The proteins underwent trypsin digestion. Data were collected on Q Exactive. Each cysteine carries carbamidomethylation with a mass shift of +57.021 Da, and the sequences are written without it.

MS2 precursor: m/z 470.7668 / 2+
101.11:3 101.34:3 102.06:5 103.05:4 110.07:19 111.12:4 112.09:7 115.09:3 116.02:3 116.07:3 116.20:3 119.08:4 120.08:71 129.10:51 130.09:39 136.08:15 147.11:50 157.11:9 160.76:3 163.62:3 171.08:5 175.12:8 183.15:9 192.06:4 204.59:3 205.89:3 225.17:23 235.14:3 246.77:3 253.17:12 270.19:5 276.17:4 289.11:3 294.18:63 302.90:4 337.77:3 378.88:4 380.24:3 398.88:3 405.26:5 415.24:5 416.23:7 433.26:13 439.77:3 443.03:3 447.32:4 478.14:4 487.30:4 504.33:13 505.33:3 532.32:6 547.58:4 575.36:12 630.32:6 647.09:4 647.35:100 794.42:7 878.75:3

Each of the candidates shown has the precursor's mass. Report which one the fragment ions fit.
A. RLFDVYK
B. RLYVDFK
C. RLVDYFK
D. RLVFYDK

Candidate B. Compare the matched b and y ions: 3 for A, 7 for B, 5 for C and 3 for D.

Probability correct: 99%
Assignments:
- b5, 647.35
- immonium F, 120.08
- y2, 294.18
- y1-H2O, 129.10
- y1, 147.11
- y1-NH3, 130.09
- immonium Y, 136.08
- a4, 504.33
- b3, 433.26
- b2-NH3, 253.17
- b6, 794.42
- b3-NH3, 416.23
- immonium R-NH3, 112.09
- b4, 532.32
- b5-NH3, 630.32
- b2, 270.19
- b3-H2O, 415.24
- a3, 405.26
- y2-H2O, 276.17
- immonium K, 101.11